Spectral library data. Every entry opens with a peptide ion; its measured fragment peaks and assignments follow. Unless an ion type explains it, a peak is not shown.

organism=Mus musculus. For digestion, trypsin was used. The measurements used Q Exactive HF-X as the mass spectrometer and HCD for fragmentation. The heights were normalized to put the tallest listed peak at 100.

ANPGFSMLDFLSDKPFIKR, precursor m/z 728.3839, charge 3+
104.0536 9 imm M
120.0813 39 imm F
169.0605 16 b2-NH3
175.1198 27 y1
186.0875 35 b2
302.1511 9 internal PGF
323.1362 9 b4-NH3
394.7627 7 y6(2+)
625.8660 14 y10(2+)
660.4203 25 y5
666.6899 100 y17(3+)
683.3806 11 y11(2+)
739.9177 15 y12(2+)
788.5158 19 y6
805.4415 18 y13(2+)
848.9551 37 y14(2+)
922.4963 26 y15(2+)
951.0074 44 y16(2+)
990.5829 19 y8
999.5330 48 y17(2+)
1103.6632 11 y9
1250.7231 7 y10
1365.7389 7 y11
Estimated confidence: almost certain, 99%

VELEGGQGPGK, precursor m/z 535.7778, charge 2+
101.0710 8 imm Q
102.0551 20 imm E
127.0862 9 internal GP-CO
129.1025 72 y1-H2O
130.0861 16 y1-NH3
147.1129 25 y1
155.0815 7 internal GP
201.1232 79 a2
215.1383 16 internal EL-CO
229.1189 100 b2
243.1331 18 internal EL
301.1861 16 y3
340.1967 7 y4-H2O
342.2014 10 b3
358.2072 18 y4
526.7693 11 precursor-H2O(2+)
600.3088 70 y7
711.3433 8 y8-H2O
729.3547 52 y8
842.4395 82 y9
971.4745 10 y10
Estimated confidence: almost certain, 99%